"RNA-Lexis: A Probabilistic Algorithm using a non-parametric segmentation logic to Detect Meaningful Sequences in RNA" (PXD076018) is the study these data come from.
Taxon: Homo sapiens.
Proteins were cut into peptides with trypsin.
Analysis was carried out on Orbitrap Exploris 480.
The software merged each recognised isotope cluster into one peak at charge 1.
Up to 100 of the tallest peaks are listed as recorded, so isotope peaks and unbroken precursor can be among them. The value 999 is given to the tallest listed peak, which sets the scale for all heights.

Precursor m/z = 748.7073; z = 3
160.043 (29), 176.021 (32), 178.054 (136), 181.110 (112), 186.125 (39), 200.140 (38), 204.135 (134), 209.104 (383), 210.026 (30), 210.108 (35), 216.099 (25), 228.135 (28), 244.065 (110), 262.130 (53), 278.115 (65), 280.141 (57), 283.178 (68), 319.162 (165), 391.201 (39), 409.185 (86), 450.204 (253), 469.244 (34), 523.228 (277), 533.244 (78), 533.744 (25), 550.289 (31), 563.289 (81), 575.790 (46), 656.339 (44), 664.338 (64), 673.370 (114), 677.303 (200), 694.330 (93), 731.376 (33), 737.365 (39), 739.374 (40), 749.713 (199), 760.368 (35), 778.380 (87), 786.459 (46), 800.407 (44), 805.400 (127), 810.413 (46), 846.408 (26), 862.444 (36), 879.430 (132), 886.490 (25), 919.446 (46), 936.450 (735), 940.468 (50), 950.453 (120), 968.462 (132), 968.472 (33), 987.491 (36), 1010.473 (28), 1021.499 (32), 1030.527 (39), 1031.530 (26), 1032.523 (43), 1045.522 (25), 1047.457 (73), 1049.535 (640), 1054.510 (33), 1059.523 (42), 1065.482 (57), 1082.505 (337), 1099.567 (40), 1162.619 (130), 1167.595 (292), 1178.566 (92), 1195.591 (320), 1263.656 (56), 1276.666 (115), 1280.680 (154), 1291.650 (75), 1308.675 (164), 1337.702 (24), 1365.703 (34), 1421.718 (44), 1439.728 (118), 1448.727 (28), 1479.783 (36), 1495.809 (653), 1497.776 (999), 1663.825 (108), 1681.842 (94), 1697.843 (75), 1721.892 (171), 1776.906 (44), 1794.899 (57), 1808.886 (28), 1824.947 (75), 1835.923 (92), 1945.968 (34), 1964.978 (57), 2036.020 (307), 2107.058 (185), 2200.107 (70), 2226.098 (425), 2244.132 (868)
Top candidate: HAAENPGKYNILGTNTIMDK[+57.0215]
Probability correct: 75%
Alternatives: none of these, 25%
Labelled peaks:
- 2244.132: precursor
- 936.450: y8
- 1049.535: y9
- 209.104: b2
- 1082.505: b10
- 1195.591: b11
- 2036.020: y18
- 1167.595: a11
- 523.228: b5
- 450.204: y3
- 677.303: b7
- 2107.058: y19
- 1721.892: y15
- 319.162: y2
- 1308.675: b12
- 1280.680: a12
- 204.135: y1
- 968.462: b9
- 879.430: y7
- 1162.619: y10
- 805.400: b8
- 950.453: b9-H2O
- 1439.728: y12
- 1276.666: y11
- 673.370: internal-PGKYNI
- 181.110: a2
- 1663.825: b16-H2O
- 1681.842: b16
- 1178.566: b11-NH3
- 778.380: y6
- 409.185: b4
- 563.289: y4
- 533.244: b10-NH3 2+
- 1291.650: b12-NH3
- 283.178: internal-PGK
- 278.115: internal-YN
- 664.338: y5
- 1065.482: b10-NH3
- 280.141: b3
- 1964.978: y17
- 262.130: b3-H2O
- 940.468: a9
- 1776.906: b17-H2O
- 1421.718: y12-H2O
- 391.201: internal-YNI
- 186.125: y1-H2O
- 200.140: internal-NI-CO
- 210.108: b2 isotope
- 760.368: y6-H2O
- 1365.703: b13
- 1054.510: a10
- 1448.727: b14-H2O
- 228.135: internal-NI
- 533.744: b10-NH3 2+ isotope
- 1045.522: y19-NH3 2+
- 216.099: internal-TN
- 1337.702: a13